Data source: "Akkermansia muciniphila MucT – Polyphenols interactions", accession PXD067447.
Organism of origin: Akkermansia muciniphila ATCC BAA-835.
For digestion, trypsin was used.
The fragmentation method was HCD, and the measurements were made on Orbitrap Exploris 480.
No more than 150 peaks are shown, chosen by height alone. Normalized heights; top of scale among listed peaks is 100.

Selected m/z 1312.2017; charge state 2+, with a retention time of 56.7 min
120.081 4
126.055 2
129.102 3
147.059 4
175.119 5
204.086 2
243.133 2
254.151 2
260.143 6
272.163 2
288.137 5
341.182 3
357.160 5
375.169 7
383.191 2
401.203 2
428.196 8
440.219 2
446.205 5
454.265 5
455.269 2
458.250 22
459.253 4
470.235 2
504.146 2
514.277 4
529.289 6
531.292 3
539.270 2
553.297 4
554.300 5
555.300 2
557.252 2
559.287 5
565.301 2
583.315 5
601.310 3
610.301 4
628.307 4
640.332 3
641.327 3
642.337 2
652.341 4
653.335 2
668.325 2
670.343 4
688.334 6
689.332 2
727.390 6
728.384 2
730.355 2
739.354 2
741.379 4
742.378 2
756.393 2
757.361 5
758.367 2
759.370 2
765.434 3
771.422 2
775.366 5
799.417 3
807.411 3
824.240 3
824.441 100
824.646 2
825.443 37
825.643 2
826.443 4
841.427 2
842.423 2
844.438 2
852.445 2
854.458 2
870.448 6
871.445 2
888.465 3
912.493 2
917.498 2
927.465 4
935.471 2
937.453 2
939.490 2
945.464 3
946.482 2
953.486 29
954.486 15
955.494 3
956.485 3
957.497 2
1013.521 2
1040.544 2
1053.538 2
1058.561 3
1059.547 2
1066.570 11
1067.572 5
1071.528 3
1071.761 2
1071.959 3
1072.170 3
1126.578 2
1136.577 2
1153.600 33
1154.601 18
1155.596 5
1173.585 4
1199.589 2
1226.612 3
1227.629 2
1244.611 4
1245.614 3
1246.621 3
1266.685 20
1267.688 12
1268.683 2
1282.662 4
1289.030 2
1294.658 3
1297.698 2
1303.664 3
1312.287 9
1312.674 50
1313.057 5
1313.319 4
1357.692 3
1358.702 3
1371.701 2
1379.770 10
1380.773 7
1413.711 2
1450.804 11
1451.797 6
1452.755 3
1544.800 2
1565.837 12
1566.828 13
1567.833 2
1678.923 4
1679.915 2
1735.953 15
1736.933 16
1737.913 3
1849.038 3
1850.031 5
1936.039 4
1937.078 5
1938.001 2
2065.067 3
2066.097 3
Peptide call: C(pam)LSALESLGLDALLSIEPPTAPWR
Certainty: 0.75
Alternatives: something unlisted, 0.25
Peak labels: 175.12 is y1, 458.25 is y3, 529.29 is y4, 727.39 is y6, 824.44 is y7, 953.49 is y8, 1066.57 is y9, 1153.60 is y10, 1266.69 is y11, 1379.77 is y12, 1450.80 is y13, 1565.84 is y14, 1678.92 is y15, 1735.95 is y16, 1849.04 is y17, 1936.04 is y18, 2065.07 is y19, 288.14 is b2, 375.17 is b3, 446.21 is b4, 559.29 is b5, 688.33 is b6, 775.37 is b7, 888.47 is b8, 945.46 is b9, 1058.56 is b10, 1173.59 is b11, 1244.61 is b12, 1357.69 is b13, 807.41 is y7-NH3, 935.47 is y8-H2O, 1136.58 is y10-NH3, 357.16 is b3-H2O, 428.20 is b4-H2O, 757.36 is b7-H2O, 870.45 is b8-H2O, 927.47 is b9-H2O, 1040.54 is b10-H2O, 1226.61 is b12-H2O, 1452.76 is b14-H2O, 147.06 is a1, 260.14 is a2, 531.29 is a5, 1303.66 is prec-NH3++, 243.13 is LE internal, 254.15 is LSA-H2O internal, 272.16 is LSA internal, 401.20 is SALE internal, 459.25 is y3 isotope, 689.33 is b6 isotope, 758.37 is b7-H2O isotope, 825.44 is y7 isotope, 826.44 is y7 2nd isotope, 871.45 is b8-H2O isotope, 954.49 is y8 isotope, 955.49 is y8 2nd isotope, 1067.57 is y9 isotope, 1154.60 is y10 isotope, 1155.60 is y10 2nd isotope, 1245.61 is b12 isotope, 1246.62 is b12 2nd isotope, 1267.69 is y11 isotope, 1268.68 is y11 2nd isotope, 1358.70 is b13 isotope, 1380.77 is y12 isotope, 1451.80 is y13 isotope, 1566.83 is y14 isotope, 1567.83 is y14 2nd isotope, 1679.92 is y15 isotope, 1850.03 is y17 isotope